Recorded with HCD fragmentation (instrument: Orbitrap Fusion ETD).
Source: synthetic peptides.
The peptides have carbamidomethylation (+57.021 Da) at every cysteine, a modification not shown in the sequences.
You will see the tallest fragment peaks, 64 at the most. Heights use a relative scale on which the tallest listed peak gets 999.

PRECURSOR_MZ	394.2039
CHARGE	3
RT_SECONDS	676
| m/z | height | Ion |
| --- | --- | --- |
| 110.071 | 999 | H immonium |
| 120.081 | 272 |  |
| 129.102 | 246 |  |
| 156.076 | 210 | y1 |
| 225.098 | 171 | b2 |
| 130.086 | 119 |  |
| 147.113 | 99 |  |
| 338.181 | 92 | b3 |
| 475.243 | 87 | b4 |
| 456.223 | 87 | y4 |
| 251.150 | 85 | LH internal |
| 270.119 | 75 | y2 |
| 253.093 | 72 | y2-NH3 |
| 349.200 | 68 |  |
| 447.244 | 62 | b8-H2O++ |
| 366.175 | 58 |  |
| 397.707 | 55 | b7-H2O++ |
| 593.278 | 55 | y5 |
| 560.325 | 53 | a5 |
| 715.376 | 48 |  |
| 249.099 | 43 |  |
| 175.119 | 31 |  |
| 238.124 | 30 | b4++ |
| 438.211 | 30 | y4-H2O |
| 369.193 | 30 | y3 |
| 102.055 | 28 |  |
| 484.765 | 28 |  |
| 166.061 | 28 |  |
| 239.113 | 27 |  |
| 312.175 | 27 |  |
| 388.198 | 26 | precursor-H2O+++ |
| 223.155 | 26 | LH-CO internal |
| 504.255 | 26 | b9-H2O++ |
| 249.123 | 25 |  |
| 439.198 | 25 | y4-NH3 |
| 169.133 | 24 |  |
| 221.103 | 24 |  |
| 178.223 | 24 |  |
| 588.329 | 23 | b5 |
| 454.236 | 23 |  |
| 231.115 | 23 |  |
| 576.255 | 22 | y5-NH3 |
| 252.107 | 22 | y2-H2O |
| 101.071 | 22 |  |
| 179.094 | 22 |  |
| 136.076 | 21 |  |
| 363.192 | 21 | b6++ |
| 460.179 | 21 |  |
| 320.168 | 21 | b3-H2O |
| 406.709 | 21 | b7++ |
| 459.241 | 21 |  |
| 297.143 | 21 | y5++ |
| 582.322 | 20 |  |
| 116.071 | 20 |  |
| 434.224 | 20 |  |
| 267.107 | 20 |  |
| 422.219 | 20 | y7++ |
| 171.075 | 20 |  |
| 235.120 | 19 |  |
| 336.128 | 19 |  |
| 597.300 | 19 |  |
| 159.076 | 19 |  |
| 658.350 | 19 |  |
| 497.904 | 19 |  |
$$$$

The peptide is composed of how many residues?
The peptide is 10 residues long.

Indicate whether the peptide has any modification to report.
None to report.

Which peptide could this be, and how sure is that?
  HSLHLHSVNH (0.99)

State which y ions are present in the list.
y1, y2, y3, y4, y5 and y7.

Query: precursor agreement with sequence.
The theoretical m/z is 394.2039, which gives an error of +0.1 ppm.

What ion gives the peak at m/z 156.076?
At m/z 156.076: y1, corresponding to the last residue (H), charge 1+.

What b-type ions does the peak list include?
b2, b3, b4, b5, b6 and b7.